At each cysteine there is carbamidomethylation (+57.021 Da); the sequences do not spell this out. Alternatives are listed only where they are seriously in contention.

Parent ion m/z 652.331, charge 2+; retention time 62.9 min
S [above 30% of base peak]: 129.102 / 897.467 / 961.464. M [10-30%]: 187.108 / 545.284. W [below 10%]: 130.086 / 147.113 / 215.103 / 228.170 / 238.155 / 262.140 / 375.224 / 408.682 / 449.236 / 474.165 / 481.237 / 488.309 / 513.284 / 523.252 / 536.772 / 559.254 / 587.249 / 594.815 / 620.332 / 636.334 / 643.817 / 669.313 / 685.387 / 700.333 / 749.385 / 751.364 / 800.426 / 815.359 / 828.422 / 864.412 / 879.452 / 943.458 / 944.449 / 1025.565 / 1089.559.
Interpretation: DVKPDNM[Oxidation]LLDK (99%)
PTMs: oxidation on M7
Theoretical neutral mass: 1302.6490 Da
Backbone bonds with an ion: 10 of 10
Stretches of unproven order: none
Ions assigned:
129.102	y1-H2O
961.464	y8
897.467	y8-CH4SO
545.284	y9^2
187.108	a2
262.140	y2
513.284	y9-CH4SO^2
481.237	y8^2
147.113	y1
620.332	p-CH4SO^2
943.458	y8-H2O
749.385	y6
587.249	internal PDNM[Oxidation]L
1089.559	y9
700.333	internal PDNM[Oxidation]LL
536.772	y9-NH3^2
864.412	y7
474.165	internal PDNM[Oxidation]
215.103	b2
375.224	y3
408.682	b7^2
228.170	internal VK
130.086	y1-NH3
1025.565	y9-CH4SO
685.387	y6-CH4SO
488.309	y4
594.815	y10^2
449.236	y8-CH4SO^2
643.817	p-NH3^2
669.313	b6

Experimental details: This sample is of Homo sapiens origin. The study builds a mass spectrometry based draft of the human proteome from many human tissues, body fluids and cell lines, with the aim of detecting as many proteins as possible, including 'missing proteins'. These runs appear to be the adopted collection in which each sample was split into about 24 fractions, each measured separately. Proteolytic enzyme: trypsin. MS/MS fragmentation: HCD.